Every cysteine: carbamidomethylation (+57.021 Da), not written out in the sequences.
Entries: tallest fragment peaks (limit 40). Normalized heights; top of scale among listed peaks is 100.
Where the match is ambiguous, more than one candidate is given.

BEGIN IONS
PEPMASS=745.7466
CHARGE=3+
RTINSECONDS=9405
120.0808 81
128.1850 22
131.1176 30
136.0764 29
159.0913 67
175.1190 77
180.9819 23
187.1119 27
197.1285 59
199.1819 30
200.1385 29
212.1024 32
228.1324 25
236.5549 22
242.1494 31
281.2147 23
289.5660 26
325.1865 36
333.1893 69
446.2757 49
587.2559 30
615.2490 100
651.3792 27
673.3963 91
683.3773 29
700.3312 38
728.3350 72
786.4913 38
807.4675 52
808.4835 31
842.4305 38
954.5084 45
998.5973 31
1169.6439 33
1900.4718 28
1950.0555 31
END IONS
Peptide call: SENFHILLLNGPNLNLLGTR [90%]
Bond coverage: 8 of 19 | Protein: 3-dehydroquinate dehydratase (aroQ, B4EX28) | Protein's organism: Proteus mirabilis | Order not shown by the fragments: S1-H5, L9-N13, N15-L16, G18-T19
Explained peaks:
175.12,y1
333.19,y3
446.28,y4
673.40,y6
786.49,y7
615.25,b5
728.34,b6
954.51,b8
587.26,a5
212.10,internal PN
325.19,internal PNL
120.08,imm F

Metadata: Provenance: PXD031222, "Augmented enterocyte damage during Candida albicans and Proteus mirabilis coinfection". The study covers Candida albicans and Proteus mirabilis HI4320. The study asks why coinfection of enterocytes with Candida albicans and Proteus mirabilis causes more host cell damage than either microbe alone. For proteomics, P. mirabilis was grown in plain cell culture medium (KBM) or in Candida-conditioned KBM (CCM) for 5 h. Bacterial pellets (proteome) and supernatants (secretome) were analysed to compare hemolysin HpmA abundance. The protein sample was treated with trypsin for digestion. Note that the instrument was Q Exactive HF.